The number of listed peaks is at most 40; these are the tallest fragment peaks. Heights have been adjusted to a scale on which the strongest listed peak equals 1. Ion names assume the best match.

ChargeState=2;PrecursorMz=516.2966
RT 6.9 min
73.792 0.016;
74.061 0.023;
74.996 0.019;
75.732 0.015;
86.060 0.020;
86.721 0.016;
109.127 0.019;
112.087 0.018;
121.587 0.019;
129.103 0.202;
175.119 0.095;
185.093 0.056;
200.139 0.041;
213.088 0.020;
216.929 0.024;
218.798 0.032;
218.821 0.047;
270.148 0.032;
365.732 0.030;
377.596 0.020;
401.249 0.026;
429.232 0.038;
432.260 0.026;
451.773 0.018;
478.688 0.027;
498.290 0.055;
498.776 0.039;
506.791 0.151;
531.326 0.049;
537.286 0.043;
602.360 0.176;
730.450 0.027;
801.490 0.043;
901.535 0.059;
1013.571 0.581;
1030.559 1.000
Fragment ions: 74.061: imm(T), 112.087: imm(R-NH3), 175.119: y1, 213.088: b2-H2O, 365.732: y6 2+, 401.249: y7 2+, 429.232: b8 2+, 432.260: y3, 451.773: y8 2+, 531.326: y4, 602.360: y5, 730.450: y6, 801.490: y7
Assignment: ETAKAVKER
Confidence: 99%
Modified residues: none | Formula: C43H78N14O15 | Mass error: +1.5 ppm | Matched intensity: 19% | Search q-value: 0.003 | Protein match: Actin-related protein 3 (ACTR3, P61158) | Species: Homo sapiens | Order not shown by the fragments: K7-E8

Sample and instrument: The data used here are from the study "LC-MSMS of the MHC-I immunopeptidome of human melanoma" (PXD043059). The sample derives from Homo sapiens. Sample conditions: extract: MHC class I immunoprecipitated peptides. Proteolytic digestion was not part of the sample preparation. Spectrometer: orbitrap.